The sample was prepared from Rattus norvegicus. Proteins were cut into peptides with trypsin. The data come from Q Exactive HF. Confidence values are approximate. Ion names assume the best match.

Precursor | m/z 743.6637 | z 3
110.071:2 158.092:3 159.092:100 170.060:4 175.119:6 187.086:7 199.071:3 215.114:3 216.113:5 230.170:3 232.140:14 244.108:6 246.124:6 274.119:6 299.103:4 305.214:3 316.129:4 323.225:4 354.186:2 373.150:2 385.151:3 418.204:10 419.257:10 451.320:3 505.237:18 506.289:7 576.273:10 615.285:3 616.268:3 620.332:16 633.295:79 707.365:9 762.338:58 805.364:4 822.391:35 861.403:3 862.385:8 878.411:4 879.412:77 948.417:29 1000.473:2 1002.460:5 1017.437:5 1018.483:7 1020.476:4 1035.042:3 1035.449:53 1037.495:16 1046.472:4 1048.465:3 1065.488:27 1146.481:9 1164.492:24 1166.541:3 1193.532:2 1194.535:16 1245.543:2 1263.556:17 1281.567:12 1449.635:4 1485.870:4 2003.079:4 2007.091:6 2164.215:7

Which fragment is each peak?
175.12 = y1 +R | 232.14 = y2 +G | 418.20 = y4 +GE | 505.24 = y5 +S | 576.27 = y6 +A | 633.30 = y7 +G | 762.34 = y8 +E | 948.42 = y9 +W | 1035.45 = y10 +S | 1164.49 = y11 +E | 419.26 = b1 +[TMTpro]-N | 506.29 = b2 +S | 620.33 = b3 +N | 707.37 = b4 +S | 822.39 = b5 +D | 879.41 = b6 +G | 1065.49 = b7 +W | 1194.54 = b8 +E | 1281.57 = b9 +S | 158.09 = y1-NH3 | 215.11 = y2-NH3 | 615.29 = y7-H2O | 616.27 = y7-NH3 | 1017.44 = y10-H2O | 1146.48 = y11-H2O | 805.36 = b5-NH3 | 861.40 = b6-H2O | 862.39 = b6-NH3 | 1048.47 = b7-NH3 | 1263.56 = b9-H2O | 1449.64 = b10-H2O | 1037.50 = a7 | 1166.54 = a8 | 216.11 = internal GW-CO | 244.11 = internal GW | 246.12 = internal SW-CO | 274.12 = internal SW | 316.13 = internal WE | 373.15 = internal GWE | 159.09 = immonium W | 305.21 = cleaved tag

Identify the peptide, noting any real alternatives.
* [TMTpro]-NSNSDGWESWEGASGEGR, 99%

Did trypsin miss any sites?
No missed sites.

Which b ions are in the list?
b1, b2, b3, b4, b5, b6, b7, b8 and b9.

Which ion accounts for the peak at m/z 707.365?
The peak at m/z 707.365 is b4: the first 4 residues (NSNS), charge 1+.